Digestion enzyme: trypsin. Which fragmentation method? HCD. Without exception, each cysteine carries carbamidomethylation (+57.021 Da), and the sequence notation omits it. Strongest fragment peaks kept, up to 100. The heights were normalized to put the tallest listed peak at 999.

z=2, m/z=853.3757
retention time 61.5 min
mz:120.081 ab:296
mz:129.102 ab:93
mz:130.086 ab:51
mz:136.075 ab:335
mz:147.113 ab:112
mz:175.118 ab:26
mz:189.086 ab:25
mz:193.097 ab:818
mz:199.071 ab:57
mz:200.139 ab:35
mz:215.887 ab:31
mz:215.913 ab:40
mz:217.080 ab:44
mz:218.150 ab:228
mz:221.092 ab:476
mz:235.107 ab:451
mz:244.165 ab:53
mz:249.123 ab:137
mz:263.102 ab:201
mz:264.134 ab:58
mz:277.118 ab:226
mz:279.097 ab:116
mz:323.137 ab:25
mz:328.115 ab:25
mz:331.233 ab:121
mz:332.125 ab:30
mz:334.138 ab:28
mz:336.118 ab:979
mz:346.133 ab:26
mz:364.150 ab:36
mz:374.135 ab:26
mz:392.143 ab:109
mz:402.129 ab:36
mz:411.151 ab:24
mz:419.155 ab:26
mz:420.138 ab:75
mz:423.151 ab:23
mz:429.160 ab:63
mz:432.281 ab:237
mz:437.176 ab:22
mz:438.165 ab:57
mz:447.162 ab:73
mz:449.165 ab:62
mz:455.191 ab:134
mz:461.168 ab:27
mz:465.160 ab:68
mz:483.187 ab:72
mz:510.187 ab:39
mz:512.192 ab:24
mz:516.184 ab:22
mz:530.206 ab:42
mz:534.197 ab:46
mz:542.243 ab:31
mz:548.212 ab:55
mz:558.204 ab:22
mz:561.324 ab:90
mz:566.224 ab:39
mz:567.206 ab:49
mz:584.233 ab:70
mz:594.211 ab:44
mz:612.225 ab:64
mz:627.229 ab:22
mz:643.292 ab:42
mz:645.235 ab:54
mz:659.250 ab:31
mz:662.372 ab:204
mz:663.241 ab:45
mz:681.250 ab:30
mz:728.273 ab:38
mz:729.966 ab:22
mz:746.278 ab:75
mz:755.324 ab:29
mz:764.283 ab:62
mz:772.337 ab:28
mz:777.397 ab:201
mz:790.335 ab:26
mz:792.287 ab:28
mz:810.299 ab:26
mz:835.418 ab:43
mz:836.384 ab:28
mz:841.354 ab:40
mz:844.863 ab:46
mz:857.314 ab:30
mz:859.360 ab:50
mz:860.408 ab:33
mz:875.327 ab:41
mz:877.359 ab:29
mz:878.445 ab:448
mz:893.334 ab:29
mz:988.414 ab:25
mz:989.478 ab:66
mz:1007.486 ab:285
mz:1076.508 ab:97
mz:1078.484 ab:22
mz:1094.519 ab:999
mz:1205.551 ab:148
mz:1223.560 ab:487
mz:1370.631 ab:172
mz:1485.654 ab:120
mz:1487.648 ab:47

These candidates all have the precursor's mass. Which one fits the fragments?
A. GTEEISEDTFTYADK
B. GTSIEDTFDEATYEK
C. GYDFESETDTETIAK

The answer is GYDFESETDTETIAK, option C.

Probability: 0.99
Peaks accounted for: immonium F = 120.081, y(1)-H2O+ = 129.102, y(1)-NH3+ = 130.086, immonium Y = 136.075, y(1)+ = 147.113, ES-CO internal = 189.086, a(2)+ = 193.097, ES-H2O internal = 199.071, y(2)-H2O+ = 200.139, ES internal = 217.080, y(2)+ = 218.150, b(2)+ = 221.092, DF-CO internal = 235.107, FE-CO internal = 249.123, DF internal = 263.102, FE internal = 277.118, YD internal = 279.097, y(3)+ = 331.233, b(3)+ = 336.118, FES internal = 364.150, DFE-H2O internal = 374.135, DFE internal = 392.143, y(4)+ = 432.281, a(4)+ = 455.191, b(4)+ = 483.187, y(5)+ = 561.324, a(5)+ = 584.233, b(5)+ = 612.225, y(6)+ = 662.372, b(6)-H2O+ = 681.250, y(7)+ = 777.397, b(7)-H2O+ = 810.299, precursor-NH3++ = 844.863, y(8)+ = 878.445, y(9)-H2O+ = 989.478, y(9)+ = 1007.486, y(10)-H2O+ = 1076.508, y(10)+ = 1094.519, y(11)-H2O+ = 1205.551, y(11)+ = 1223.560, y(12)+ = 1370.631, y(13)+ = 1485.654